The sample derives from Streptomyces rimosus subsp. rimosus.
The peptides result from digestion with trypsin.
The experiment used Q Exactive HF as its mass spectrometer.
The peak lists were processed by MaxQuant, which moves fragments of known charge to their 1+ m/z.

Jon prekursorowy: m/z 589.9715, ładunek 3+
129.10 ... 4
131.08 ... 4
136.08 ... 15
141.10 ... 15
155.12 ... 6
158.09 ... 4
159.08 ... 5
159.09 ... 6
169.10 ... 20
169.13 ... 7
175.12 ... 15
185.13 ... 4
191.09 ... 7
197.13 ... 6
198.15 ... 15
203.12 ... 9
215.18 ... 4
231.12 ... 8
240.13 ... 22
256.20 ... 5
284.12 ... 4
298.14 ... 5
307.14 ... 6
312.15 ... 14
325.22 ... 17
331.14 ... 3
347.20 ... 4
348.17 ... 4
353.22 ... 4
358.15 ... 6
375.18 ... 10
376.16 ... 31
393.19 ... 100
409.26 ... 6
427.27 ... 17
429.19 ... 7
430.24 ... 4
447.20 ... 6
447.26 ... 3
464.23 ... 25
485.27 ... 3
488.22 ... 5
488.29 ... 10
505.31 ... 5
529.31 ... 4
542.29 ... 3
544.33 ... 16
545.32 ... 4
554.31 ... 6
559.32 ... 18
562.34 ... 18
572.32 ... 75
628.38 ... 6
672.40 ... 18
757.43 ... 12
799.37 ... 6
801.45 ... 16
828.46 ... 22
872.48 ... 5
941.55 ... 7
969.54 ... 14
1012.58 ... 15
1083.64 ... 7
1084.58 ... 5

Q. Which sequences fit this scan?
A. VMAADPVDPAELAELAR, probability 0.99

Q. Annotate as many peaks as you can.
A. 175.12 y_1, 488.29 y_4, 559.32 y_5, 672.40 y_6, 801.45 y_7, 872.48 y_8, 969.54 y_9, 485.27 y_9^2, 1084.58 y_10, 231.12 b_2, 488.22 b_5, 799.37 b_8, 158.09 y_1-NH3, 542.29 y_5-NH3, 203.12 a_2